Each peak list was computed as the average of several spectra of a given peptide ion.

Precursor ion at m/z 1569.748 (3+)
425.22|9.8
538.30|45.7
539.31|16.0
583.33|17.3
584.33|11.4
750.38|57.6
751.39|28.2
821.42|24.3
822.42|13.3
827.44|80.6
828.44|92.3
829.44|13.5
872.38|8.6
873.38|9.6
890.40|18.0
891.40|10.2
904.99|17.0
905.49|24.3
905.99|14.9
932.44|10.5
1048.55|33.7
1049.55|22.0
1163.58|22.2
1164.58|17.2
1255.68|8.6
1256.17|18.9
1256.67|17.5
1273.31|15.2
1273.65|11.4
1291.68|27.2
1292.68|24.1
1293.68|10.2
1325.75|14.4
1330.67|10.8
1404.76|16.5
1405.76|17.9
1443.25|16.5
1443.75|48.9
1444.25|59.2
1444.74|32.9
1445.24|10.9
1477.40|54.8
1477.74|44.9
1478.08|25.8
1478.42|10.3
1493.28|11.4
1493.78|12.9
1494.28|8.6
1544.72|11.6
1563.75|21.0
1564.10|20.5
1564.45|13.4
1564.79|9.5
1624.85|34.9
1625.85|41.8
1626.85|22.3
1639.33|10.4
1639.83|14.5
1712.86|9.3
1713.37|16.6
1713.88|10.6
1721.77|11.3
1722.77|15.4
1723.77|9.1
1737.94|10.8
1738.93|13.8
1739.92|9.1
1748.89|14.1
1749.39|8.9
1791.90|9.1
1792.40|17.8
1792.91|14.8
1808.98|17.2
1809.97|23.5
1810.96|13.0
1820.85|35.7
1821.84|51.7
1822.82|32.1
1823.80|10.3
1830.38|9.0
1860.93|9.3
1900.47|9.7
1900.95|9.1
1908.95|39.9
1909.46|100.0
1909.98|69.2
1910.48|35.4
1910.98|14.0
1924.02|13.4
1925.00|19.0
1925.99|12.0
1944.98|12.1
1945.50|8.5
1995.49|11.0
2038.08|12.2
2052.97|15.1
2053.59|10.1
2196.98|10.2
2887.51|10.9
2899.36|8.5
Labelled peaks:
425.22 → y3
538.30 → y4
750.38 → y6
821.42 → y7
1049.55 → y9
1164.58 → y10
1292.68 → y11
1405.76 → y12
1625.85 → y14
1738.93 → y15
1809.97 → y16
905.49 → y16²⁺
1925.00 → y17
2038.08 → y18
1256.17 → y23²⁺
1443.75 → y26²⁺
1493.28 → y27²⁺
1639.33 → y29²⁺
1712.86 → y30²⁺
1908.95 → y34²⁺
1273.31 → y34³⁺
1330.67 → y36³⁺
2052.97 → y37²⁺
1477.40 → y40³⁺
1722.77 → b15
1821.84 → b16
2196.98 → b19
1792.91 → y16-NH3
873.38 → b8-H2O
1820.85 → b33-H2O²⁺
1791.90 → y32²⁺ or y16-H2O
1563.75 → precursor-H2O³⁺
539.31 → y4 13C
751.39 → y6 13C
822.42 → y7 13C
1293.68 → y11 13C
1626.85 → y14 13C
1723.77 → b15 13C
1739.92 → y15 13C
1810.96 → y16 13C
1822.82 → b16 13C
1925.99 → y17 13C
Assignment: YN[Deamidated]PEVDTAPHSAFYEVPYDATTSLLDALGYIKDN[Deamidated]LAPDLSYR [firm, 99%]
Elemental formula: C214H312N48O72
Protein match: Fumarate reductase iron-sulfur subunit (frdB, P0AC47)

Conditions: The sample analysed here came from Escherichia coli. Peptides were fragmented with HCD. MS2 resolution: low (0.5 m/z tolerance).